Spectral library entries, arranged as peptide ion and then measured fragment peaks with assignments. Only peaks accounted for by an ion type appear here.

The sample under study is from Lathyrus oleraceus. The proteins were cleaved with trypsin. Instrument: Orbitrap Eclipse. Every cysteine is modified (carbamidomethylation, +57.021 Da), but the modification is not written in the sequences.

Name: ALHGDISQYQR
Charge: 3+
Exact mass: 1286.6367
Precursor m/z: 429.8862
# m/z	abundance (%)	label
101.0704	10	Q immonium
110.0706	23	H immonium
136.0751	53	Y immonium
157.1330	13	a2
158.0916	8	y1-NH3
175.1185	47	y1
195.0870	7	int. HG
201.1231	6	int. IS
216.0974	6	int. SQ
247.6205	8	b5++
286.1500	24	y2-NH3
303.1768	31	y2
310.1141	37	int. HGD
322.1871	22	b3
379.2096	6	b4
423.1994	15	int. LHGD
449.2145	6	y3-NH3
466.2401	100	y3
476.2232	7	b5-H2O
494.2350	68	b5
576.2911	6	y4-H2O
577.2719	63	y4-NH3
579.3229	13	a6
594.2979	45	y4
607.3189	32	b6
664.3043	14	y5-NH3
676.3411	16	b7-H2O
681.3291	16	y5
ID confidence: secure, 99%